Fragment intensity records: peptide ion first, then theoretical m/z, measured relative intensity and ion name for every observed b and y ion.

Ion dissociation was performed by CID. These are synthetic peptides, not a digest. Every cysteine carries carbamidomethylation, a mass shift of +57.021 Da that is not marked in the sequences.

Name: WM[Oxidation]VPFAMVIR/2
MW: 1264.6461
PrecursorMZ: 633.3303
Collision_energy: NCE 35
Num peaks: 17
288.203 2 y2
334.122 38 b2
387.271 3 y3
417.239 3 y7++
433.190 39 b3
466.773 2 y8++
518.312 3 y4
530.243 1 b4
589.349 4 y5
736.417 2 y6
748.349 2 b6
833.470 100 y7
879.389 2 b7
932.539 44 y8
978.458 2 b8
1079.574 2 y9
1091.542 2 b9

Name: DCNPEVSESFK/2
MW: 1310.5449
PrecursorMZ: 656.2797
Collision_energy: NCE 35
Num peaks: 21
276.065 39 b2
294.181 4 y2
299.148 2 y5++
381.213 8 y3
390.108 15 b3
461.729 3 y8++
487.161 2 b4
510.256 9 y4
518.751 10 y9++
597.288 41 y5
598.766 14 y10++
616.203 6 b5
696.356 8 y6
715.272 16 b6
802.304 4 b7
825.399 3 y7
922.452 100 y8
931.346 4 b8
1018.378 2 b9
1036.495 45 y9
1165.447 4 b10

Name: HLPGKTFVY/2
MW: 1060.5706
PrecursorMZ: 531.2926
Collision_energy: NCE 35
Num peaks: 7
182.081 2 y1
251.150 59 b2
440.756 18 b8++
462.763 3 y8++
811.435 100 y7
880.504 1 b8
924.519 2 y8

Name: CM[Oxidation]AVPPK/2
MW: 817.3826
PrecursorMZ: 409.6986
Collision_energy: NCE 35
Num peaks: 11
147.113 4 y1
244.166 9 y2
308.073 8 b2
329.683 5 y6++
341.218 100 y3
379.110 14 b3
440.287 5 y4
478.179 60 b4
511.324 13 y5
575.232 8 b5
672.284 4 b6

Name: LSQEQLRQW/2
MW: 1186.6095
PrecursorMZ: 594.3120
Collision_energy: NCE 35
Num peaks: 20
201.123 2 b2
205.097 13 y1
329.182 3 b3
333.156 21 y2
365.703 2 y5++
430.225 2 y6++
458.225 15 b4
489.257 100 y3
492.267 58 b8++
494.254 46 y7++
537.770 21 y8++
586.283 16 b5
602.341 39 y4
699.367 33 b6
730.399 30 y5
855.468 76 b7
859.442 32 y6
983.527 46 b8
987.501 9 y7
1074.533 4 y8

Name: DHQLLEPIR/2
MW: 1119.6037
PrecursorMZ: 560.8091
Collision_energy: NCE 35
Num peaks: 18
175.119 6 y1
253.093 72 b2
288.203 1 y2
368.685 2 b6++
381.152 39 b3
385.256 57 y3
417.211 1 b7++
434.766 3 y7++
473.753 1 b8++
494.236 35 b4
503.296 75 y8++
514.298 57 y4
607.320 34 b5
627.382 63 y5
736.362 34 b6
740.466 80 y6
868.525 100 y7
946.499 8 b8

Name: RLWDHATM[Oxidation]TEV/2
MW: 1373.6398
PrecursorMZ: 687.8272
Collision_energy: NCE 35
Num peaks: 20
348.177 3 y3
354.682 2 b5++
390.201 1 b6++
440.725 3 b7++
456.272 5 b3
495.212 3 y4
514.243 18 b8++
553.235 3 y9++
564.766 11 b9++
571.299 24 b4
596.260 4 y5
629.288 100 b10++
667.297 2 y6
708.358 10 b5
779.395 16 b6
804.356 7 y7
880.442 9 b7
919.383 3 y8
1027.478 5 b8
1128.526 1 b9

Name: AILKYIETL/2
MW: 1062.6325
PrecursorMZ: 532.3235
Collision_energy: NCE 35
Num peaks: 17
185.128 23 b2
233.150 53 y2
298.213 12 b3
362.192 37 y3
416.252 3 b7++
426.307 14 b4
440.263 10 y7++
466.776 69 b8++
475.276 8 y4
496.805 3 y8++
589.371 8 b5
638.340 16 y5
702.455 80 b6
766.435 21 y6
831.497 100 b7
879.519 89 y7
932.545 67 b8

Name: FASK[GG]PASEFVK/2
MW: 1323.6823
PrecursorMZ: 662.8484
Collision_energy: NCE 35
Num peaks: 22
219.113 2 b2
306.145 2 b3
393.250 4 y3
402.206 2 b7++
510.280 12 y8++
522.292 3 y4
540.261 1 b9++
548.283 51 b4
553.796 44 y9++
589.314 5 y10++
589.796 2 b10++
609.324 6 y5
645.336 10 b5
680.361 2 y6
716.373 2 b6
777.414 100 y7
803.405 1 b7
932.447 2 b8
1019.552 3 y8
1079.516 1 b9
1106.584 6 y9
1178.584 4 b10

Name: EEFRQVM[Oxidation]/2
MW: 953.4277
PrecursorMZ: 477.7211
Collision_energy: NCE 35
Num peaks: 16
166.053 100 y1
259.092 13 b2
265.122 56 y2
275.144 3 y4++
281.635 5 b4++
345.664 23 b5++
348.679 10 y5++
393.180 13 y3
395.198 21 b6++
406.161 10 b3
413.200 36 y6++
549.281 23 y4
562.262 5 b4
690.321 49 b5
696.350 28 y5
789.389 36 b6

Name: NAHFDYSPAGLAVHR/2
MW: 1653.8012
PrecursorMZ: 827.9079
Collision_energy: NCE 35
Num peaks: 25
312.178 3 y2
323.146 8 b3
411.246 4 y3
470.215 6 b4
482.283 7 y4
585.242 15 b5
595.367 2 y5
652.389 6 y6
666.838 3 y12++
723.426 2 y7
735.368 100 y13++
748.305 14 b6
770.886 5 y14++
820.479 37 y8
835.337 4 b7
907.511 29 y9
1003.427 2 b9
1060.448 2 b10
1070.574 35 y10
1173.532 5 b11
1185.601 34 y11
1244.569 4 b12
1332.670 31 y12
1343.638 6 b13
1480.697 5 b14